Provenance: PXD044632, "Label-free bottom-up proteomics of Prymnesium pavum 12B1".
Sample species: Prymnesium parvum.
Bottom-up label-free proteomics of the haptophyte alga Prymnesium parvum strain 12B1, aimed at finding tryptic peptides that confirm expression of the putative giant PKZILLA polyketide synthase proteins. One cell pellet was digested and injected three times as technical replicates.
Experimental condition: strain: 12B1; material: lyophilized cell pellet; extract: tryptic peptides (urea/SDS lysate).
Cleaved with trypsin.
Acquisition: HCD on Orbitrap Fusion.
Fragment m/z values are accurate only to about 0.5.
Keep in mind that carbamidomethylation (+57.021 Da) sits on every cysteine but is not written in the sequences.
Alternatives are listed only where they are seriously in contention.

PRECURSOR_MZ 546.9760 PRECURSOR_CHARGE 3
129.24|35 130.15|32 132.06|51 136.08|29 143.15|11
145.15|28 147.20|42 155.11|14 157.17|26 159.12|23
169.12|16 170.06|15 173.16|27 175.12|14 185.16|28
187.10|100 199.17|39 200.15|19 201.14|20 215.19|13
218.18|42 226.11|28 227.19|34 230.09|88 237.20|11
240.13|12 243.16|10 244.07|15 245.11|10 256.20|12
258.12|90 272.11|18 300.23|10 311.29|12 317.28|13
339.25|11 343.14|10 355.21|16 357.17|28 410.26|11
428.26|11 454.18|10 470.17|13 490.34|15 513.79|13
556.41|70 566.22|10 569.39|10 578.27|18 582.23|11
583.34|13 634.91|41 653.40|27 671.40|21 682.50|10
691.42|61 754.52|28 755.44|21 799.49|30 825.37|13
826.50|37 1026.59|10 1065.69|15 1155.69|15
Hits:
1. AWLLENLKDPAAVAK, 99%
Modified residues: none
Precursor mass error: -4.8 ppm
Intensity explained: 40%
Backbone bonds with an ion: 10 of 14
Taxon: Prymnesium parvum
Observed mass: 1637.906 Da
Fragment assignments:
y1: 147.20
imm W: 159.12
y2-NH3: 201.14
y2: 218.18
a2: 230.09
b2-H2O: 240.13
b2: 258.12
y3-NH3: 300.23
y3: 317.28
a3 or y10³⁺: 343.14
y10²⁺: 513.79
y6: 556.41
y11-H2O²⁺: 569.39
y11²⁺: 578.27
y12²⁺: 634.91
y7: 671.40
y13²⁺: 691.42
y8: 799.49
y10: 1026.59
y11: 1155.69